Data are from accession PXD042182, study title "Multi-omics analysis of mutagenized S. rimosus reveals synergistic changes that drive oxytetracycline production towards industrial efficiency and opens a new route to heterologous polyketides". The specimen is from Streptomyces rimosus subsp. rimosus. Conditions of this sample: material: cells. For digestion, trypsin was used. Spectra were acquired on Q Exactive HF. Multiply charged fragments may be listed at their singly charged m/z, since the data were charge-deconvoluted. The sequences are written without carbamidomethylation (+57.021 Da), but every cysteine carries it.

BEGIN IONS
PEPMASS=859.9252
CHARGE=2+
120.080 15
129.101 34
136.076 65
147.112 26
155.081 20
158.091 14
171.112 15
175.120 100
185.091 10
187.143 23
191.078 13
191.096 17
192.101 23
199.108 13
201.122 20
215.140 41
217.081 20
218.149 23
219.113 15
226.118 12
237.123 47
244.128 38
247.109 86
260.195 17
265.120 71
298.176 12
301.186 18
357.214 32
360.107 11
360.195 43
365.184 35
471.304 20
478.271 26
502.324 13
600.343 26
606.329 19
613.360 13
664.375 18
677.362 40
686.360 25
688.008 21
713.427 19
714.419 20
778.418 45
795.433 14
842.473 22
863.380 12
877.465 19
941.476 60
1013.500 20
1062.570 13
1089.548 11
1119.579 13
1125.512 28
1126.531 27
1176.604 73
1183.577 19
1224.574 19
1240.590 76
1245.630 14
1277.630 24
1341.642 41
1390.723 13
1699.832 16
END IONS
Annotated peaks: y1 +K (147.11) | y2 +A (218.15) | y3 +M[Oxidation] (365.18) | y4 +I (478.27) | y5 +Q (606.33) | y6 +A (677.36) | y7 +T (778.42) | y8 +Y (941.48) | y11 +GGQ (1183.58) | y12 +G (1240.59) | y13 +T (1341.64) | b2 +YT (265.12) | y1-H2O (129.10) | y2-NH3 (201.12) | y3-CH4SO (301.19) | y11-CH4SO (1119.58) | y12-CH4SO (1176.60) | y14-CH4SO (1390.72) | b2-H2O (247.11) | b3-H2O (360.20) | b12-NH3 (1224.57) | a2 (237.12) | internal TL-CO (187.14) | internal TL (215.14) | Y immonium (136.08)
Candidate: YTLTGGGQYTAQIM[Oxidation]AK (0.99)
Mass error: +0.8 ppm
Explained intensity: 55%
Cleavages seen: 12 of 15
From protein: Stress response protein SCP2 (yceC1, A0ABY3YVC0)
Taxon: Streptomyces rimosus
Observed mass: 1717.836 Da
Order taken from the database: Y1-T2, G6-Q8